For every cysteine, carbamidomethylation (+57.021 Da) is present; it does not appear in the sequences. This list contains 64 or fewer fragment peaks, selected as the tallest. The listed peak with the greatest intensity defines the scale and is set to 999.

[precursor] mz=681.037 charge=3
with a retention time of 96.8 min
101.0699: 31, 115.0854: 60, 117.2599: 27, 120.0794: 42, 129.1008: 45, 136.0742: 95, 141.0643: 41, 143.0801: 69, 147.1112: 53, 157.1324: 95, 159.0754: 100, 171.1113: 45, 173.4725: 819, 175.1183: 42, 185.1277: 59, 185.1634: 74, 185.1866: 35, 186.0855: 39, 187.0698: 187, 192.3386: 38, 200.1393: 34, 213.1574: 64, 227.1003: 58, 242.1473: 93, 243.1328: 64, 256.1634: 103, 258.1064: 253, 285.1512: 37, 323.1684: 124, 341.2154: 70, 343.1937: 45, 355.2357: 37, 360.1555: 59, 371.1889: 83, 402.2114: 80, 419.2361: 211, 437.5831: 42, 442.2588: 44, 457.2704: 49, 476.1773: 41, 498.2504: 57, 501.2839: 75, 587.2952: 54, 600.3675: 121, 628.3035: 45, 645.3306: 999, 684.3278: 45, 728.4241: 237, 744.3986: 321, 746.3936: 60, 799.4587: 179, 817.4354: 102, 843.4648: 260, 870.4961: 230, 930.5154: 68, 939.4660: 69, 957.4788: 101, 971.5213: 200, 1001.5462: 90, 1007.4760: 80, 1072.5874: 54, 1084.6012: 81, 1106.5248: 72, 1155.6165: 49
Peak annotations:
175.12 y1+
419.24 y3+
645.33 y5+
323.17 y5++
744.40 y6+
843.46 y7+
971.52 y8+
1084.60 y9+
187.07 b2+
258.11 b3+
371.19 b4+
957.48 b10+
402.21 y3-NH3+
628.30 y5-NH3+
939.47 b10-H2O+
159.08 a2+
343.19 a4+
115.09 internal AA-CO
143.08 internal AA
157.13 internal AI-CO
185.13 internal AI
227.10 internal PE
242.15 internal LQ
243.13 internal IE
256.16 internal LAA
101.07 Imm-Q
120.08 Imm-F
Possible peptides:
- GEAIETTLAALQVVPEPFR: 99%
Explained intensity: 54%
Backbone bonds with an ion: 10 of 18
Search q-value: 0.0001
Probably mixed in: LVQIEYALAAVAAGAPSVGIK [z=3] - y1+ 147.11, b2+ 213.16, b3+ 341.22, y6+ 600.37, y8+ 728.42, y9+ 799.46, b7+ 817.44, y10+ 870.50, b8+ 930.52, b10+ 1072.59

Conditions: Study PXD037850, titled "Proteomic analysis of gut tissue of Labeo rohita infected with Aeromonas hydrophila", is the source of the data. The sample was taken from Labeo rohita. Sample details: material: intestine tissue; treatment: vehicle (PBS injection); time: 48 hours post infection. The digesting enzyme was trypsin. The fragmentation method was HCD, and the measurements were made on Orbitrap Fusion.